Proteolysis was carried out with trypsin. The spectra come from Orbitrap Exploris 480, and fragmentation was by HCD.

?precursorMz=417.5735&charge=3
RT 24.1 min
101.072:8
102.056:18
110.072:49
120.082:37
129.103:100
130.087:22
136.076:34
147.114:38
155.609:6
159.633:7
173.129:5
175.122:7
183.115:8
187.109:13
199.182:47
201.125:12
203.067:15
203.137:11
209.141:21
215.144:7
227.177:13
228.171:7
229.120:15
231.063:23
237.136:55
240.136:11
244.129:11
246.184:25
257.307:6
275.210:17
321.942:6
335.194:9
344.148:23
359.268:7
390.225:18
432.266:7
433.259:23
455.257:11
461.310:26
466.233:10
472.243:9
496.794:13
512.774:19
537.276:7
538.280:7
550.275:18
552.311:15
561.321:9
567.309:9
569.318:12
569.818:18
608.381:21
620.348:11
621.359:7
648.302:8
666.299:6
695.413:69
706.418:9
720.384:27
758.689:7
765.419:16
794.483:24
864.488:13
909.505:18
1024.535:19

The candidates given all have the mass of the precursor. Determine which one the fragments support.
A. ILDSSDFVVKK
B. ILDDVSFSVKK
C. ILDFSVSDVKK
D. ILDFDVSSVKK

Candidate B, ILDDVSFSVKK.

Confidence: confident, 99%
Peaks accounted for: 120.082: imm(F), 129.103: y1-H2O, 130.087: y1-NH3, 147.114: y1, 199.182: a2, 227.177: b2, 275.210: y2, 344.148: int LDD, 455.257: y8++, 461.310: y4, 512.774: y9++, 569.318: y10++, 608.381: y5, 695.413: y6, 794.483: y7, 909.505: y8, 1024.535: y9
Probable second peptide in the scan: HVPVIEKVEGGYLVK [z=4] - 237.136: b2, 246.184: y2, 359.268: y3, 433.259: b4, 765.419: y7, 864.488: y8